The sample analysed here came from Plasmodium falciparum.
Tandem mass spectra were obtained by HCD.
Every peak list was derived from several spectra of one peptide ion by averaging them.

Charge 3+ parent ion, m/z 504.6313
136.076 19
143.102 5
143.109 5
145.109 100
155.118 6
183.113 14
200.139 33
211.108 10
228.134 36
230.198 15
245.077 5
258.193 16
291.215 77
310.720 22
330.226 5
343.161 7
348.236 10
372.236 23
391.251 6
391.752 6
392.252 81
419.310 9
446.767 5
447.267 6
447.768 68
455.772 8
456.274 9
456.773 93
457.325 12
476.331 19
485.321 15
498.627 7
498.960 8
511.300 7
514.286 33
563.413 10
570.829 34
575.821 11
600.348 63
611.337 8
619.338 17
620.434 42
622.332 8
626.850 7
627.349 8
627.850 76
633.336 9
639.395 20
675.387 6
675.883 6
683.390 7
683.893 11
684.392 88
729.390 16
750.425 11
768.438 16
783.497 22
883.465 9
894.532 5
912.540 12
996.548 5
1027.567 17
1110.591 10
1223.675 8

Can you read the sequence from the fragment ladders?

Precursor neutral mass is 1510.872 Da (m/z 504.6313, charge state 3+).

y ions in order from the C-terminus, measured from water plus a proton (19.018):
y1 291.215: +272.197 = K(+144.10)
y2 563.413: +272.198 = K(+144.10)
y3 620.434: +57.021 = G
y4 783.497: +163.063 = Y
y5 912.540: +129.043 = E
y6 1027.567: +115.027 = D
Remainder from the last y ion to MH+: 484.31 = a stretch of undetermined residues

b-ion ladder, read starting at the N-terminus, from a single proton (1.007):
b1 258.193: +257.186 = L/I with the terminal +144.10
b2 372.236: +114.043 = N
b3 485.321: +113.085 = L/I
b4 600.348: +115.027 = D
b5 729.390: +129.042 = E

The assignment is (itraq4)-INLDEYGK(itraq4)K(itraq4), and calculation gives its mass as 1510.872 Da. Telling L from I takes more than these masses.

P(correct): 0.99
Assignments: [(136.076, "imm(Y)"), (145.109, "whole tag"), (200.139, "internal-NL-CO"), (228.134, "internal-NL"), (230.198, "a1"), (245.077, "internal-DE"), (258.193, "b1"), (291.215, "y1"), (310.720, "y3++"), (330.226, "internal-GK(itraq4)"), (343.161, "internal-NLD"), (372.236, "b2"), (392.252, "y4++"), (447.768, "y5-H2O++"), (456.773, "y5++"), (457.325, "a3"), (485.321, "b3"), (498.627, "p-H2O+++"), (498.960, "p-NH3+++"), (514.286, "y6++"), (563.413, "y2"), (570.829, "y7++"), (600.348, "b4"), (611.337, "b8++"), (619.338, "y8-NH3++"), (620.434, "y3"), (622.332, "internal-EYGK(itraq4)"), (627.850, "y8++"), (729.390, "b5"), (783.497, "y4"), (894.532, "y5-H2O"), (912.540, "y5"), (1027.567, "y6")]